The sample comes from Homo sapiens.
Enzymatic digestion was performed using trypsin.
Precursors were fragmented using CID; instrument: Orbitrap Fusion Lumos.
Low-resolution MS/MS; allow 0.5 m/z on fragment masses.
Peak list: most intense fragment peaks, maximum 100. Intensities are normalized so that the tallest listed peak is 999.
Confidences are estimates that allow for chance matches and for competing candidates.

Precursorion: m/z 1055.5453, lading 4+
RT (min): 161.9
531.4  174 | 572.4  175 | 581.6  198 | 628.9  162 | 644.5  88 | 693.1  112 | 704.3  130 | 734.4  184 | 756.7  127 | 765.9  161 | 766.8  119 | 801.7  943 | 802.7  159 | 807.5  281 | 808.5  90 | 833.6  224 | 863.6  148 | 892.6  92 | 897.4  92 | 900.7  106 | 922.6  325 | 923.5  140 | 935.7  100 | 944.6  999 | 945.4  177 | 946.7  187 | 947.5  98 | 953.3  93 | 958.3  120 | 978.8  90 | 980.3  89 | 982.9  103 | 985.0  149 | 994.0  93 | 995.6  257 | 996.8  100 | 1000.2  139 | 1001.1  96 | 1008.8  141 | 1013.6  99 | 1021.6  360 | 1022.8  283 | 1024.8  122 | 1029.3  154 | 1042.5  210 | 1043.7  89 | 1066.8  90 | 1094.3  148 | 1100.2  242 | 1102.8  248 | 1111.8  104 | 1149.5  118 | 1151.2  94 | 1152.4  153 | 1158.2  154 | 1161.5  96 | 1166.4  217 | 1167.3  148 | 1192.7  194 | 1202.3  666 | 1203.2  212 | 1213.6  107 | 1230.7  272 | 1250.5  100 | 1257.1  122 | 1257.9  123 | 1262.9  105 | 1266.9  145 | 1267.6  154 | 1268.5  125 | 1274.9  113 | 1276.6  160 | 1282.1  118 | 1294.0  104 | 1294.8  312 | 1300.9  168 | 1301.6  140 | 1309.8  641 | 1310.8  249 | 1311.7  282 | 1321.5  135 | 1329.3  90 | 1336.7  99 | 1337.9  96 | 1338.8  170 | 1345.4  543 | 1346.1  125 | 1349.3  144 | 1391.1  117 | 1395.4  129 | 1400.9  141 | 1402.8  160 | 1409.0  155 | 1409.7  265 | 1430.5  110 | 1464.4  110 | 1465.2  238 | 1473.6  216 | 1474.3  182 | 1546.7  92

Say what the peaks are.
y4 = 531.4 | y5 = 644.5 | y6 = 807.5 | y7 = 922.6 | y8 = 1021.6 | y10 = 1267.6 | y16²⁺ = 1102.8 | y18²⁺ = 1202.3 | y20²⁺ = 1309.8 | y21²⁺ = 1345.4 | y23²⁺ = 1473.6 | b4 = 734.4 | b5 = 833.6 | b6 = 946.7 | b9 = 1274.9 | b10 = 1402.8 | b15²⁺ = 944.6 | b16²⁺ = 1008.8 | b21²⁺ = 1395.4 | b12²⁺ or y18³⁺ = 801.7 | y6 M+1 = 808.5 | y7 M+1 = 923.5 | b6 M+1 = 947.5 | y8 M+1 = 1022.8 | y10 M+1 = 1268.5

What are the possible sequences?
{"(+229.16)-YLEVVLNTLQQASQAQVDK(+229.16)SDYDMVDYLNELR": "firm"}

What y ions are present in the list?
y4, y5, y6, y7, y8, y10, y16, y18, y20, y21 and y23.

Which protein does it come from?
Importin subunit beta-1 (KPNB1, Q14974), residues 731 to 762.